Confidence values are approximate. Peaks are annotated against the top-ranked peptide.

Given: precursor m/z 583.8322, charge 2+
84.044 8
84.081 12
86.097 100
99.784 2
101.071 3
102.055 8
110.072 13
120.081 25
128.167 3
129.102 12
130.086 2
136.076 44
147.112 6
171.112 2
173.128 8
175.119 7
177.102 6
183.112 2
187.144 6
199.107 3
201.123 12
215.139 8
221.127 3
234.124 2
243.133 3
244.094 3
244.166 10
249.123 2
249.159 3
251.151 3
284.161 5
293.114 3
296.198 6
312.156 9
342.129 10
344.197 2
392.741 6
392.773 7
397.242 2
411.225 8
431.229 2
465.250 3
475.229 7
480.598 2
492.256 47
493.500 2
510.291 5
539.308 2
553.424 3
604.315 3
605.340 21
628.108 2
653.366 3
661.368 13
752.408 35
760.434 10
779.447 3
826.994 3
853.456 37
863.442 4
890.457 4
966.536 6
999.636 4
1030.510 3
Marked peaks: y(1) +R 175.12; y(4) +PYG 492.26; y(5) +I 605.34; y(6) +F 752.41; y(7) +T 853.46; y(8) +L 966.54; b(2) +LS 201.12; y(4)-NH3 475.23; b(2)-H2O 183.11; b(3)-H2O 296.20; b(4)-H2O 397.24; a(2) 173.13; int LT-CO 187.14; int LT 215.14; int TF-CO 221.13; int TF 249.12; int IPYG 431.23; immonium L/I 86.10; immonium F 120.08; immonium Y 136.08
Sequence: LSLTFIPYGR - 99%
Modified residues: none; Formula: C56H87N13O14; Calculated monoisotopic mass: 1165.6495 Da; Mass error: +0.3 ppm; Explained intensity: 63%; Backbone bonds with an ion: 6 of 9

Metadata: The material is from Schistosoma mansoni. Experimental condition: material: esophageal fragment; time: adult, 45 days after mouse infection. Proteolysis: trypsin.